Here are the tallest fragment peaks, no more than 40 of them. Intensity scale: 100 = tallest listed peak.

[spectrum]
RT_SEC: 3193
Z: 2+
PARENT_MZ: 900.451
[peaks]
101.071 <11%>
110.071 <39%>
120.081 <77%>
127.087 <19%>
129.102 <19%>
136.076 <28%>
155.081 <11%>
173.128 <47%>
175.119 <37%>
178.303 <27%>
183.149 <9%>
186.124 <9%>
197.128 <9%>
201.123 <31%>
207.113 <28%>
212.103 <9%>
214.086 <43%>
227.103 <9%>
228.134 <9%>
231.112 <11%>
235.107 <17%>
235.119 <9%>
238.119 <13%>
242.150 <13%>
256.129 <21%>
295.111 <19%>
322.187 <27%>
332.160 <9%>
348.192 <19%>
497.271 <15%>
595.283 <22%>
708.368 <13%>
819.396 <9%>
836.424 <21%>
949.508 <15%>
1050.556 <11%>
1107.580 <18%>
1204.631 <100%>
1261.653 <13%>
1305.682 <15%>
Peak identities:
imm Q	101.07
imm F	120.08
int(PG-CO)	127.09
int(PG)	155.08
a2	173.13
y1	175.12
b2	201.12
int(TPG-H2O)	238.12
int(IQ)	242.15
int(TPG)	256.13
int(FM(+15.99))	295.11
y2	322.19
b3	348.19
int(PGTIQ)	497.27
y5	595.28
y6	708.37
y7-NH3	819.40
y7	836.42
y8	949.51
y9	1050.56
y10	1107.58
y11	1204.63
y12	1305.68
Match: SIFM(+15.99)TPGTIQIGSEFR [99%]
Mods: oxidation on M4
Elemental formula: C80H126N20O25S
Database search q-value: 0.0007

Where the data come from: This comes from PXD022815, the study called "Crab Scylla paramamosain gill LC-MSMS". Species: Scylla paramamosain. Protease for the digest: trypsin. Tandem mass spectra were obtained on Orbitrap Fusion Lumos by means of HCD fragmentation.